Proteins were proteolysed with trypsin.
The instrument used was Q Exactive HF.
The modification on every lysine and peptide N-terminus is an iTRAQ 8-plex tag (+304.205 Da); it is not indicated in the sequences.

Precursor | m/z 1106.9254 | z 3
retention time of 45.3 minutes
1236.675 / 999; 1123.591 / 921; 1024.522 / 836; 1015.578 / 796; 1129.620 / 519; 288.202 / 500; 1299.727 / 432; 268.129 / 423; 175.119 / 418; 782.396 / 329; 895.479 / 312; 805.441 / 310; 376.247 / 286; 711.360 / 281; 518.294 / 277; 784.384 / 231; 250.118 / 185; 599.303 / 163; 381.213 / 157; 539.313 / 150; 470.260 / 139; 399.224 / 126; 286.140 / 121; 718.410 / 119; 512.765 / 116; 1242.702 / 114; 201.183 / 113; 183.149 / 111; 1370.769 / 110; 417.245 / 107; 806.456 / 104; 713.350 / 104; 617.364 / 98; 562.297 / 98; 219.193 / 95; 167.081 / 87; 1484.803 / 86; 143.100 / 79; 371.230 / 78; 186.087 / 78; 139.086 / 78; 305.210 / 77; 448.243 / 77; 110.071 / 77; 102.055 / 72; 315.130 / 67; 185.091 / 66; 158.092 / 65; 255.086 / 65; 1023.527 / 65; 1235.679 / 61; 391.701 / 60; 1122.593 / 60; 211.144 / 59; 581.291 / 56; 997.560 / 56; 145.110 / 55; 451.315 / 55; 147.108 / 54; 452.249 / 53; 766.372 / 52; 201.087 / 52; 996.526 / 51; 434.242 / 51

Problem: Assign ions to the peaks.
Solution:
m/z 1236.675: b9
m/z 1123.591: b8
m/z 1024.522: b7
m/z 1015.578: y9
m/z 1129.620: y10
m/z 288.202: y2
m/z 1299.727: y12
m/z 268.129: int(PST-H2O)
m/z 175.119: y1
m/z 782.396: b5
m/z 895.479: b6
m/z 805.441: y7
m/z 376.247: b1
m/z 711.360: b4
m/z 518.294: y4
m/z 599.303: int(PSTLAE)
m/z 539.313: b2
m/z 470.260: int(PSTLA)
m/z 399.224: int(IPST)
m/z 286.140: int(PST)
m/z 718.410: y6
m/z 1242.702: y11
m/z 183.149: int(IP-CO)
m/z 1370.769: y13
m/z 417.245: y3
m/z 617.364: y5
m/z 167.081: int(PS-H2O)
m/z 1484.803: y14
m/z 186.087: int(NA)
m/z 305.210: tag ion
m/z 102.055: imm E
m/z 315.130: int(AEN)
m/z 185.091: int(PS)
m/z 158.092: y1-NH3
m/z 211.144: int(IP)
m/z 997.560: y9-H2O
m/z 201.087: int(AE)
m/z 996.526: a7

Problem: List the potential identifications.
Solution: AYGDALEVIPSTLAENAGLNPISTVTELR
Confidence: very high, 99%

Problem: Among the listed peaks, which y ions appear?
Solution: y1, y2, y3, y4, y5, y6, y7, y9, y10, y11, y12, y13 and y14.